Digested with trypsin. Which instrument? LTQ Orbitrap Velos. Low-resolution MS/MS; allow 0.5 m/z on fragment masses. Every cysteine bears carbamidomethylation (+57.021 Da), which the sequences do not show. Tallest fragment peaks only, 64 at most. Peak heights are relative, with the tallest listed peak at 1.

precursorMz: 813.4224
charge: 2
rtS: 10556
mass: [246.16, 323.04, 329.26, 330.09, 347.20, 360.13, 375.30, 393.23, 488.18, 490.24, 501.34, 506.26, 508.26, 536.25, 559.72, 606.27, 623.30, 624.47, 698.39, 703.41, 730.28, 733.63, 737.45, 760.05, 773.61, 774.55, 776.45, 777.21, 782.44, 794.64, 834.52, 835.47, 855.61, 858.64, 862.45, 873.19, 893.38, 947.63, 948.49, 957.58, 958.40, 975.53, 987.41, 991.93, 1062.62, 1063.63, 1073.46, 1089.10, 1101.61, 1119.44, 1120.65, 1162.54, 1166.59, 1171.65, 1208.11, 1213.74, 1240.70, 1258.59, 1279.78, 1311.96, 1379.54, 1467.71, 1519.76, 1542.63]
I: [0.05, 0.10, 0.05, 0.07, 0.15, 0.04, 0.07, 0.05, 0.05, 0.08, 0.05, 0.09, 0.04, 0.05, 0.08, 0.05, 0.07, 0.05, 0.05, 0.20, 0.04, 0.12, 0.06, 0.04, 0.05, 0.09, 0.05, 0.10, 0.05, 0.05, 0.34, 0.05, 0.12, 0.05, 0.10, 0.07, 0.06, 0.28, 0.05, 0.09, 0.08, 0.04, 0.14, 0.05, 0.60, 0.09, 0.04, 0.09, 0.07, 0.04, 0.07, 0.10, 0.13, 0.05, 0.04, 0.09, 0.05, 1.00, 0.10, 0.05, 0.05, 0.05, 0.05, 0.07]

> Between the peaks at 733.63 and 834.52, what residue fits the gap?
A gap of 100.89 fits threonine (T), residue mass 101.05.

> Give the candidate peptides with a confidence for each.
YGFPVDLTCLLAEK
Match confidence: 0.99

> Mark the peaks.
{"329.26": "y3-H2O", "330.09": "y3-NH3", "347.20": "y3", "536.25": "a5", "703.41": "y12++", "733.63": "y6", "774.55": "b7-H2O", "834.52": "y7", "835.47": "y7 iso1", "893.38": "b8", "947.63": "y8", "948.49": "y8 iso1", "1062.62": "y9", "1063.63": "y9 iso1", "1166.59": "b10", "1240.70": "y11-H2O", "1258.59": "y11", "1279.78": "b11"}

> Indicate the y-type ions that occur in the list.
y3, y6, y7, y8, y9, y11 and y12.

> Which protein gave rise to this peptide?
Alanine--tRNA ligase (CGC20_16100, A0A3Q8ICG8), residues 422 to 435.

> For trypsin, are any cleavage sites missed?
No, none.

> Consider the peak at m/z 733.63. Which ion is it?
The signal at m/z 733.63 corresponds to y6, namely the last 6 residues (CLLAEK), charge 1+.